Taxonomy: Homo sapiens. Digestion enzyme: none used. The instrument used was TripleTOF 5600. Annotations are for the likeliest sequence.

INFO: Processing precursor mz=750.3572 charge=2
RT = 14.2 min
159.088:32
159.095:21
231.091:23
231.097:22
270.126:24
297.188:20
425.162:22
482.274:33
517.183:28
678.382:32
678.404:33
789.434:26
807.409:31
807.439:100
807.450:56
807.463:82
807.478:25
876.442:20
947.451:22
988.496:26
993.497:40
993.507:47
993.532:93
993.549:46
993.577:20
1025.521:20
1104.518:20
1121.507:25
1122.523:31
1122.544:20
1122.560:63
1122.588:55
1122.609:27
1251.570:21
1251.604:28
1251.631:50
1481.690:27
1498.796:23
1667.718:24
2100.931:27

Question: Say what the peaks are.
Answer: 482.274: b5, 807.439: b8, 1122.560: b10, 1251.604: b11, 231.097: y2-18, 789.434: b8-18

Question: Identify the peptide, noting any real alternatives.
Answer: KPQGAPVEWEEET
Estimated confidence: secure
Competing matches: -

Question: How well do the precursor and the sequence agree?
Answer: The calculated m/z comes out at 750.3543, for an error of +3.9 ppm.

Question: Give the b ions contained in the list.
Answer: b5, b8, b10 and b11.

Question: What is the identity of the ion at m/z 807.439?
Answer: m/z 807.439 = b8; the first 8 residues (KPQGAPVE), charge 1+.